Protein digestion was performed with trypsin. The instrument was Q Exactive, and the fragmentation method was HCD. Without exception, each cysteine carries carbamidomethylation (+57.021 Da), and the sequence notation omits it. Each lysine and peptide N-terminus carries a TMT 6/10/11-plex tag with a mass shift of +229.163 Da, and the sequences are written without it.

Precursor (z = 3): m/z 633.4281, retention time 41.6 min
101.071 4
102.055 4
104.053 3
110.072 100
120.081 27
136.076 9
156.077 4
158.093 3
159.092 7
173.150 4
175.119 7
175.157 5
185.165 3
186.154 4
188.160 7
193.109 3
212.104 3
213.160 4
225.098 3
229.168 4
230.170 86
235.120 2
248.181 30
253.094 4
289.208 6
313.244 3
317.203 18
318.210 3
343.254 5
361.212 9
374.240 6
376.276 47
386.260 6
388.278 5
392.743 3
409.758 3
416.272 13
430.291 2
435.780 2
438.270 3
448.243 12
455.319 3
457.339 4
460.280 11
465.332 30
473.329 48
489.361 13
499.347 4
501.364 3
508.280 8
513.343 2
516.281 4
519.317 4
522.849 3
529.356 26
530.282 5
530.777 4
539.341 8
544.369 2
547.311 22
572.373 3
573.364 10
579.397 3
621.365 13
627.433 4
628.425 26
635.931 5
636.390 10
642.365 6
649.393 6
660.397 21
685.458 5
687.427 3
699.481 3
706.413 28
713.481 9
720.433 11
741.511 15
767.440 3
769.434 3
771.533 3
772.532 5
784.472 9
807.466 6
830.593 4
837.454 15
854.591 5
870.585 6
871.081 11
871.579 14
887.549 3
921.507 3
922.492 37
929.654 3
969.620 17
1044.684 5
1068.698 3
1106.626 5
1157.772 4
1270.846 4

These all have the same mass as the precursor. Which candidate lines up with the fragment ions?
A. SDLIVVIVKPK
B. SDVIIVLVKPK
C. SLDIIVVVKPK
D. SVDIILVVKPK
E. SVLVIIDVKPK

E = SVLVIIDVKPK. Matching the b and y ions to the spectrum gives 9 for A, 9 for B, 10 for C, 10 for D and 21 for E.

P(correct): 99%
Peak identities: 230.17 is cleaved tag | 289.21 is a1 | 317.20 is b1 | 376.28 is y1 | 388.28 is a2 | 416.27 is b2 | 455.32 is y2-18 | 465.33 is y4(2+) | 473.33 is y2 | 501.36 is a3 | 522.85 is y5(2+) | 529.36 is b3 | 579.40 is y6(2+) | 627.43 is parent-18(3+) | 628.43 is b4 | 635.93 is y7(2+) | 685.46 is y8(2+) | 713.48 is b9(2+) | 741.51 is b5 | 830.59 is y3 | 854.59 is b6 | 929.65 is y4 | 969.62 is b7 | 1044.68 is y5 | 1068.70 is b8 | 1157.77 is y6 | 1270.85 is y7